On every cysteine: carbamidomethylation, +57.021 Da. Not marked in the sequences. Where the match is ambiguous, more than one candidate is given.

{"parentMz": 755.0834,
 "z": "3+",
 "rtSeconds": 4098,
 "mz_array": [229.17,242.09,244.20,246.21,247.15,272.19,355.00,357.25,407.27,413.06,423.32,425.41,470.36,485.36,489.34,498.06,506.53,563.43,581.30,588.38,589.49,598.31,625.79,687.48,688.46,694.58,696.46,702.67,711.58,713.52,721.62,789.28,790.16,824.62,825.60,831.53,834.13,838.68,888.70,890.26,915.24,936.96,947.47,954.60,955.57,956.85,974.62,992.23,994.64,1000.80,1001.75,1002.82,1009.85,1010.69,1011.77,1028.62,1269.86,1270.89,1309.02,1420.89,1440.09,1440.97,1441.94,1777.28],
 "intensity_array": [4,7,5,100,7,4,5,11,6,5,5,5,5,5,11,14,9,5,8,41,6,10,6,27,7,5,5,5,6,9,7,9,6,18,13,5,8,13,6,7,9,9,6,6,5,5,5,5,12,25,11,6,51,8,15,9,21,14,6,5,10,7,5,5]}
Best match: LQNEILKDLSDGIHVVKDAR [99%]
Bonds covered: 9 of 19 | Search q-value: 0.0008 | Observed mass: 2262.228 Da
Fragment assignments:
- y2-NH3+, 229.17
- b2+, 242.09
- y2+, 246.21
- b4+, 485.36
- y4+, 489.34
- y9++, 498.06
- b5-NH3+, 581.30
- y5+, 588.38
- y5+ iso1, 589.49
- b5+, 598.31
- y6+, 687.48
- y6+ iso1, 688.46
- b14++, 789.28
- y7+, 824.62
- b15++, 838.68
- y16++, 890.26
- y9+, 994.64
- b18-H2O++, 1000.80
- b18++, 1009.85
- y18++, 1011.77
- b11+, 1269.86
- b11+ iso1, 1270.89

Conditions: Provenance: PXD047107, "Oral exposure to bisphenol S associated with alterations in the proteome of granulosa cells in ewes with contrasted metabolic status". The sample under study is from Ovis aries. The sample: strain: Ile-de-France; material: granulosa cells from preovulatory follicles; fraction: gel band 2. Proteolysis was carried out with trypsin. Spectrometer: LTQ Orbitrap Velos. Fragment masses are of low resolution, good to about 0.5 m/z.